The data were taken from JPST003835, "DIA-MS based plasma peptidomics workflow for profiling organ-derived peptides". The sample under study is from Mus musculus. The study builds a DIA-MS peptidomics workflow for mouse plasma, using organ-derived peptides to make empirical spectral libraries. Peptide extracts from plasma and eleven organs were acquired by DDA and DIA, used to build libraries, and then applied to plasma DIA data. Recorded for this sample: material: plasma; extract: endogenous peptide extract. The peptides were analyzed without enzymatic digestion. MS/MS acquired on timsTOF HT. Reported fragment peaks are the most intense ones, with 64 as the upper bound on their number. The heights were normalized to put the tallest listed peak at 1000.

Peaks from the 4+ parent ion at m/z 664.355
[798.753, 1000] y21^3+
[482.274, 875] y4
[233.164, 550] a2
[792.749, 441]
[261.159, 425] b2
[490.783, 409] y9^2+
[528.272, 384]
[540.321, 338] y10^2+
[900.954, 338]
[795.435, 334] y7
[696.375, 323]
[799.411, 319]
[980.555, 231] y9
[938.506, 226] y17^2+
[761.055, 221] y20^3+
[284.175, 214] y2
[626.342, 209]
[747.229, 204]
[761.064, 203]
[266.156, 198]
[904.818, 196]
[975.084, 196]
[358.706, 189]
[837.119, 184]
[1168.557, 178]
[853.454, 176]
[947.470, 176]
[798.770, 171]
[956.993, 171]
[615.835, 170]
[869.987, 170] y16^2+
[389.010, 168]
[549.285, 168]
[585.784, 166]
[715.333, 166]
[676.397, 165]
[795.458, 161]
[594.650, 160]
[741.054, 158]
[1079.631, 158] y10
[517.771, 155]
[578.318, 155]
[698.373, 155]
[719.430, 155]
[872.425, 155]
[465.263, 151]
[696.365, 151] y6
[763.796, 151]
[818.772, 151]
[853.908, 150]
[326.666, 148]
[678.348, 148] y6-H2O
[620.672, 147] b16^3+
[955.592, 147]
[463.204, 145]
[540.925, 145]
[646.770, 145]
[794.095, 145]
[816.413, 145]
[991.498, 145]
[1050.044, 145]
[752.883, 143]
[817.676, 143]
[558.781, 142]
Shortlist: {"FIIFEEHSQSPLFVGKVVDPTHK": 0.90}
Elemental formula: C125H188N30O34
Calculated mass: 2653.3904 Da
Explained intensity: 39%
Bonds covered: 10 of 22
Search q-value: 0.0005
Source protein: Alpha-1-antitrypsin 1-5 (Serpina1e, Q00898)
Position in protein: 391-413
Neutral mass: 2653.391 Da
Order taken from the database: F1-I2, F4-E6, S8-F13, G15-K16, V18-D19, P20-T21, H22-K23